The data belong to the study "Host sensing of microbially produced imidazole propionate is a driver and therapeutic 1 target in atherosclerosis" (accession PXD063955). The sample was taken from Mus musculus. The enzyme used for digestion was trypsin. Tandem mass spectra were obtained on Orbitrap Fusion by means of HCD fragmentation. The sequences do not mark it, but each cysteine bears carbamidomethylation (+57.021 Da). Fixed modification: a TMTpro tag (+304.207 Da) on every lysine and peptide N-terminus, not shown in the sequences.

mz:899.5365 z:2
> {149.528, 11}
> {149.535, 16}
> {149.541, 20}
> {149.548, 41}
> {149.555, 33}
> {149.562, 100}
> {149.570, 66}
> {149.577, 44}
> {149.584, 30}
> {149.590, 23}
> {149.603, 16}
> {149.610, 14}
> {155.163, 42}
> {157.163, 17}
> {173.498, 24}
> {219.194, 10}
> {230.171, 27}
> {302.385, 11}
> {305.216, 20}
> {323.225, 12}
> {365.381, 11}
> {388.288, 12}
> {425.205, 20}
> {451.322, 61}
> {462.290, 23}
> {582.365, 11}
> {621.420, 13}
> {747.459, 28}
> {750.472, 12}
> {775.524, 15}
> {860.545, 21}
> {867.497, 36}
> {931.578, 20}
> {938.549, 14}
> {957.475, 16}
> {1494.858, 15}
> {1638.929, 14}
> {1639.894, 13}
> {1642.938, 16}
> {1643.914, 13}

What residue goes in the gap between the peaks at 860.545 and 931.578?
They sit 71.033 apart, and that matches alanine (A) (residue mass 71.037).

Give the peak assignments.
451.32	y1+ +K
582.37	y2+ +M
867.50	y5+ +PST
747.46	b4+
860.55	b5+ +L
931.58	b6+ +A
305.22	cleaved tag

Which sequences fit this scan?
  EIVTLAPSTMK	confident

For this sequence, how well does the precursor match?
That is an error of +1.0 ppm, since the calculated m/z is 899.5356.

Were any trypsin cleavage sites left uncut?
It has none.